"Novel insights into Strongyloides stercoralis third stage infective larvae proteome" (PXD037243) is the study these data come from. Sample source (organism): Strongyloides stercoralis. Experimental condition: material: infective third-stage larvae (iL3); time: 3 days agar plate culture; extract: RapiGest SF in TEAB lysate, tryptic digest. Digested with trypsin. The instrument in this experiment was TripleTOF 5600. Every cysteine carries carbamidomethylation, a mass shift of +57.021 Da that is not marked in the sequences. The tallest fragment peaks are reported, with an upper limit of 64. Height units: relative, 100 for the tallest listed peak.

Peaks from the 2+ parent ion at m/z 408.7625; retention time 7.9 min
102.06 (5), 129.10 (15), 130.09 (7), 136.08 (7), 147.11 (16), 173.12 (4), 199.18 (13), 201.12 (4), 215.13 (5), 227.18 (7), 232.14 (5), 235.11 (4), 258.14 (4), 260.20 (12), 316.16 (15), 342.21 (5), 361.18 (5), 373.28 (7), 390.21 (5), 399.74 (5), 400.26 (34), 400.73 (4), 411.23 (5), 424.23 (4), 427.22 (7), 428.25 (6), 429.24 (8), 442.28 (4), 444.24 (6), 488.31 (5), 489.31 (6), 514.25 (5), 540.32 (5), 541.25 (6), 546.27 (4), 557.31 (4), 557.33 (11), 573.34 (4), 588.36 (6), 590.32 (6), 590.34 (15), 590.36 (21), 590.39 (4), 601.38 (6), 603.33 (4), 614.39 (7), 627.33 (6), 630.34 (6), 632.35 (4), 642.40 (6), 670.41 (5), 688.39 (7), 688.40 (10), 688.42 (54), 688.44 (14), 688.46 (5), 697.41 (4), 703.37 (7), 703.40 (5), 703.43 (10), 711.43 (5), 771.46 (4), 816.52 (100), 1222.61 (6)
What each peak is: 816.52 prec | 688.42 y6 | 400.26 prec-NH3^2 | 147.11 y1 | 260.20 y2 | 557.33 b5 | 373.28 y3 | 130.09 y1-NH3 | 427.22 b4-NH3 | 601.38 y5 | 444.24 b4 | 670.41 b6 | 488.31 y4
Best hit: KSLDILK
Confidence: very high
Molecular formula: C37H69N9O11
Calculated monoisotopic mass: 815.5117 Da
Matched intensity: 45%
Neutral mass: 815.510 Da
Residues the ladder does not order: none